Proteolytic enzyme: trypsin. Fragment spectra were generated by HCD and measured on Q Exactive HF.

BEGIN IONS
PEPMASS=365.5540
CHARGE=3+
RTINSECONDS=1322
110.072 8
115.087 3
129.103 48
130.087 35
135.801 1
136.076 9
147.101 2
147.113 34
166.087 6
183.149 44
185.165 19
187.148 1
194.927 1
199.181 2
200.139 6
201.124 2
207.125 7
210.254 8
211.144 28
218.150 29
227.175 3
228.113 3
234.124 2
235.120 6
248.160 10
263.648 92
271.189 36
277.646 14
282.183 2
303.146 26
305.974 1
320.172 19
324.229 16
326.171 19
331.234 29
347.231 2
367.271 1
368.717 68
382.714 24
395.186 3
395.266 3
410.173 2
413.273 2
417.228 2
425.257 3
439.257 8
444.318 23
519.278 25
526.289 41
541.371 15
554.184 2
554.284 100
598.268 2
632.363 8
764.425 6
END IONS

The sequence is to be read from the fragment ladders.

The 3+ precursor at m/z 365.5540 corresponds to a neutral mass of 1093.640 Da.

y series, read from the C-terminus, starting from water plus a proton (19.018):
y1 147.113: +128.095 = K
y2 218.150: +71.037 = A
y3 331.234: +113.084 = L/I
y4 444.318: +113.084 = L/I
y5 541.371: +97.053 = P
Interval from the last y ion to the full peptide (MH+): 553.28 = an open gap

The b series goes from the N-terminus, and its starting value is a proton (1.007):
b2 320.172: +319.165 = a mass that would fit R + Y
b3 417.228: +97.056 = P
b4 554.284: +137.056 = H
b6 764.425: +210.141 = a mass that would fit L/I + P
Subtracting water and the last b ion from MH+: 312.21 = maybe R + R

From these steps alone: <gap 319.165>PHPLLAK. I and L are not distinguished.

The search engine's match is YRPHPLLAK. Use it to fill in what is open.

- YR: calculated 319.164, observed 319.165
The whole peptide comes to 1093.640 Da, against 1093.640 measured.

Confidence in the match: confident
Peak annotations: 110.072 imm H; 129.103 y1-H2O; 130.087 y1-NH3; 136.076 imm Y; 147.113 y1; 183.149 internal PL-CO; 199.181 internal LL-CO; 200.139 y2-H2O; 201.124 y2-NH3; 207.125 internal PH-CO; 211.144 internal PL; 218.150 y2; 227.175 internal LL; 235.120 internal PH; 271.189 y5++; 277.646 b4++; 303.146 b2-NH3; 320.172 b2; 324.229 internal PLL; 326.171 b5++; 331.234 y3; 382.714 b6++; 395.266 internal PLLA; 417.228 b3; 439.257 b7++; 444.318 y4; 526.289 a4; 541.371 y5; 554.284 b4; 764.425 b6